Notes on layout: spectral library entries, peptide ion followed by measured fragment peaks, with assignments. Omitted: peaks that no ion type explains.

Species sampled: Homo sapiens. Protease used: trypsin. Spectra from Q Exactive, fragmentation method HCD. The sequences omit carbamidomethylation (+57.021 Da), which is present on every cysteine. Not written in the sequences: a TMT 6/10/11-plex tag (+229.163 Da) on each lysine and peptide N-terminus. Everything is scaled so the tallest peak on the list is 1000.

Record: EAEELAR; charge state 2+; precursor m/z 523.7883
157.108 21 (y_1-H2O)
158.093 248 (y_1-NH3)
175.119 971 (y_1)
185.128 25 (int LA)
201.087 58 (int AE)
229.130 146 (y_2-NH3)
230.171 571 (whole tag)
241.082 37 (int EE-H2O)
246.156 58 (y_2)
259.093 34 (int EE)
330.130 102 (int AEE)
331.218 139 (a_1)
342.214 52 (y_3-NH3)
359.213 297 (b_1)
359.240 196 (y_3)
402.256 56 (a_2)
430.249 183 (b_2)
488.285 172 (y_4)
514.781 40 (precursor-H2O++)
531.298 120 (a_3)
559.293 543 (b_3)
617.327 48 (y_5)
660.341 218 (a_4)
688.331 1000 (b_4)
773.424 115 (a_5)
801.420 410 (b_5)
Conf.: 0.85
Alternative assignments: EAEEIAR, probability 0.10